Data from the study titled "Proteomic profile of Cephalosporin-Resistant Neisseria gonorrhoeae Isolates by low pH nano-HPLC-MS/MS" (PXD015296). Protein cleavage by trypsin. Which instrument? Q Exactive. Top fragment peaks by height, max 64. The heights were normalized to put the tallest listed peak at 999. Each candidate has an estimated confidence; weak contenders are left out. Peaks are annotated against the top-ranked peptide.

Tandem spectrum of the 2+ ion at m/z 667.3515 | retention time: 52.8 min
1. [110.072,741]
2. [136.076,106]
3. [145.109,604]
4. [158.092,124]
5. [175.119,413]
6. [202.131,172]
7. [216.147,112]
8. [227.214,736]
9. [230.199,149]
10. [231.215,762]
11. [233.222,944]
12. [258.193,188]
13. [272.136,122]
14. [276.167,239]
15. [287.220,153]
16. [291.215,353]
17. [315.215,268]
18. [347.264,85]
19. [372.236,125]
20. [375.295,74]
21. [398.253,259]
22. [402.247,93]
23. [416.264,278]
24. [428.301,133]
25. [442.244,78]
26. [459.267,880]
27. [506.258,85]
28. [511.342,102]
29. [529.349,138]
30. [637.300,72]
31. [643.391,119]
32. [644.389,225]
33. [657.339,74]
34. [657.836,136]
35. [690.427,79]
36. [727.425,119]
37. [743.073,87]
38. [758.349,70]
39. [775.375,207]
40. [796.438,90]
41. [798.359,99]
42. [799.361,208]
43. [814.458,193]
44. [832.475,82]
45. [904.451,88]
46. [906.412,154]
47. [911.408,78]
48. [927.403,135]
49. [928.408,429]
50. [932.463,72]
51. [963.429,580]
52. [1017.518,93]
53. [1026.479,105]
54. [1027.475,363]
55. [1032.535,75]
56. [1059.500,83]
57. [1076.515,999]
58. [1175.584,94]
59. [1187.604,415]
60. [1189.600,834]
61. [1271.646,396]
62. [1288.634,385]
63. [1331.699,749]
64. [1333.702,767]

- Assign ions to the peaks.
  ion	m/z
y(1) +R	175.119
y(3) +IN	402.247
y(4) +G	459.267
y(7) +NSD	775.375
y(8) +M	906.412
y(9) +G	963.429
y(10) +L	1076.515
b(1) +[iTRAQ4plex]-I	258.193
b(3) +LG	428.301
b(8)	932.463
y(1)-NH3	158.092
y(2)-NH3	272.136
y(4)-NH3	442.244
y(7)-NH3	758.349
a(1)	230.199
precursor	1333.702
tag ion	145.109

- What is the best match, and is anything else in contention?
  [iTRAQ4plex]-ILGMNSDGINR - 99%

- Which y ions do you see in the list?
  y1, y3, y4, y7, y8, y9 and y10.